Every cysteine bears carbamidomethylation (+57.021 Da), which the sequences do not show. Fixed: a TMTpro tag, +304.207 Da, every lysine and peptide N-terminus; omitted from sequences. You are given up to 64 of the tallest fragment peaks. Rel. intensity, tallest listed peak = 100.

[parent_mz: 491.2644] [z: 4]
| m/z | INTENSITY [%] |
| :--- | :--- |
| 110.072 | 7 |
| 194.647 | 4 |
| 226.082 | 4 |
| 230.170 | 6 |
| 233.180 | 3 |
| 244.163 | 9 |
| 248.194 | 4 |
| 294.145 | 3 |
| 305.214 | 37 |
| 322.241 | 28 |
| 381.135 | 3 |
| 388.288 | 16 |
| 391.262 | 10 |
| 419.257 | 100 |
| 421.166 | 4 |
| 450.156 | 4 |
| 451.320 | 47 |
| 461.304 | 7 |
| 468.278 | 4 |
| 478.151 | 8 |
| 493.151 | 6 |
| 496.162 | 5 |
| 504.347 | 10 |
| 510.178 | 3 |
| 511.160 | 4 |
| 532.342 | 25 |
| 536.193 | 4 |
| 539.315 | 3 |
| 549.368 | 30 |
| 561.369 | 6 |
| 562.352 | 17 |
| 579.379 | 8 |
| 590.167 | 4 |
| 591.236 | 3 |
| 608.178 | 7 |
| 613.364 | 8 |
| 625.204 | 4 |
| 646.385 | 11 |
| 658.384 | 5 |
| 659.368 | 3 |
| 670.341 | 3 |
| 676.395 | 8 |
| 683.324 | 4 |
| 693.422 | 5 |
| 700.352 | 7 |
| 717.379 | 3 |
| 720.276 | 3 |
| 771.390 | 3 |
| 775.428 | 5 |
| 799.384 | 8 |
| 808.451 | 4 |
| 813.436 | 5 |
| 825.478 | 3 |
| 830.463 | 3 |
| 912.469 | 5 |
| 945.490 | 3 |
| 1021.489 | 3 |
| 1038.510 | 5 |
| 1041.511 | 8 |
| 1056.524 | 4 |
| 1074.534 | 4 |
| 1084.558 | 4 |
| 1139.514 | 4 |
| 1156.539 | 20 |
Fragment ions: 305.214: whole tag, 391.262: a1, 419.257: b1, 451.320: y1, 496.162: int. ED(al)LN, 504.347: a2, 511.160: int. EIED(al), 532.342: b2, 561.369: y2-H2O, 562.352: y2-NH3, 579.379: y2, 646.385: b3, 676.395: y3-NH3, 693.422: y3, 775.428: b4, 945.490: y5, 1056.524: y6-H2O, 1074.534: y6, 1139.514: b7-NH3, 1156.539: b7
Suggested sequence: NINEIEDLNQK with an aluminium ion in place of three protons (+23.958 Da); the site is not settled
Estimated probability: 90%
Could also be: n/a
From protein: Troponin I, cardiac muscle (TNNI3, A0A9F2WJI2) | Protein's organism: Python bivittatus | Neutral mass: 1961.028 Da

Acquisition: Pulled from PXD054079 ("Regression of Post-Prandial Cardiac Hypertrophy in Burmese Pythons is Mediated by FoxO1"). The origin of the sample is Python bivittatus. Sample details: material: heart ventricle tissue; mixed: pooled feeding timepoints (TMT multiplex). Proteins were subjected to digestion with trypsin. Spectrometer: Q Exactive HF-X. Fragment m/z values are singly charged equivalents where a charge could be assigned, and as recorded otherwise.